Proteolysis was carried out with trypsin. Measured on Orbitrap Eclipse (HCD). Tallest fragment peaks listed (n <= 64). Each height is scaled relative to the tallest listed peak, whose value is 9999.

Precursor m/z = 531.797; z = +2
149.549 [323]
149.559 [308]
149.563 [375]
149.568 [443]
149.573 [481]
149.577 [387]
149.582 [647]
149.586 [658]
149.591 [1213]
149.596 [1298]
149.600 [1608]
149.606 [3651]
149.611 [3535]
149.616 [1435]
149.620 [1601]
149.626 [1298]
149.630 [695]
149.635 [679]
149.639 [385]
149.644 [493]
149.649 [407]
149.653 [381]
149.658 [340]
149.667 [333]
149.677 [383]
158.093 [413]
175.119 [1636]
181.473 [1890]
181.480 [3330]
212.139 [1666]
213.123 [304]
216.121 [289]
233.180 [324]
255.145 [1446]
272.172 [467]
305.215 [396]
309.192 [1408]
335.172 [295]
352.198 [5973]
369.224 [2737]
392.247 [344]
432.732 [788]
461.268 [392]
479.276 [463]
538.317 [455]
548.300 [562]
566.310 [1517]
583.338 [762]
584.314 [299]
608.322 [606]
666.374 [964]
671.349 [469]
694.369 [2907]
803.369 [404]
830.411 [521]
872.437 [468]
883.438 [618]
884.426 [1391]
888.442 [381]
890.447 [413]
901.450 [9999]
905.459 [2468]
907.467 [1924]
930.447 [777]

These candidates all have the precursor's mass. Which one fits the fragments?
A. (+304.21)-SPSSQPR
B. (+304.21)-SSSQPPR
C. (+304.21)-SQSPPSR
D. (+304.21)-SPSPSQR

(+304.21)-SSSQPPR, choice B. Matches (b and y ions) = 4 for A, 9 for B, 3 for C and 3 for D.

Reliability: 99%
Peaks accounted for: 175.119 (y1); 272.172 (y2); 369.224 (y3); 584.314 (y5); 671.349 (y6); 392.247 (b1); 479.276 (b2); 566.310 (b3); 694.369 (b4); 158.093 (y1-NH3); 255.145 (y2-NH3); 352.198 (y3-NH3); 461.268 (b2-H2O); 548.300 (b3-H2O); 538.317 (a3); 666.374 (a4); 305.215 (cleaved tag)